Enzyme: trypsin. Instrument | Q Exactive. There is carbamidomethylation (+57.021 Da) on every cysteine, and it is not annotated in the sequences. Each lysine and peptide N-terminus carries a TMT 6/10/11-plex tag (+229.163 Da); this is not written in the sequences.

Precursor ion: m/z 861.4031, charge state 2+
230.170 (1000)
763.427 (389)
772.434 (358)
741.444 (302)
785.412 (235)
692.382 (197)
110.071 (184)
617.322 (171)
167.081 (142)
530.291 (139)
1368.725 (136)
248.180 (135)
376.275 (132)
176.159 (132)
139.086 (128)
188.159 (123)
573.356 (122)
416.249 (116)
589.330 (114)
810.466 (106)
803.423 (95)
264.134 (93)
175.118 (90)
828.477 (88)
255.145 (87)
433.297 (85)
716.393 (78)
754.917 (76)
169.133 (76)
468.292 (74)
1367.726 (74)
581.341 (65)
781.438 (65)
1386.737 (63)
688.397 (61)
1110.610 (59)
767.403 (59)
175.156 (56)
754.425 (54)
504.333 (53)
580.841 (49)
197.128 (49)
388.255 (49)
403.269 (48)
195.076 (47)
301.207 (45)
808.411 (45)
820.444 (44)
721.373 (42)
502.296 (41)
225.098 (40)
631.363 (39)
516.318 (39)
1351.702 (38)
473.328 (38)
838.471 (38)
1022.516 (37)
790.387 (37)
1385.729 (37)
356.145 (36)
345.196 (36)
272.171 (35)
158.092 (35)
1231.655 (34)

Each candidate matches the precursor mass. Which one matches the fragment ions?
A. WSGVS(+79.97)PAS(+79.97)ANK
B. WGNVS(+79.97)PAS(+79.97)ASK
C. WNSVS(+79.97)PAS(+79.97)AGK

The answer is WNSVS(+79.97)PAS(+79.97)AGK, option C.

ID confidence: 0.99
Fragment annotation: intact tag 230.17, y1 376.28, a1 388.26, b1 416.25, y2 433.30, a2 502.30, y3 504.33, b2 530.29, y4-H3PO4 573.36, a3 589.33, b3 617.32, a4 688.40, b4 716.39, y6-H3PO4 741.44, b5-H3PO4 785.41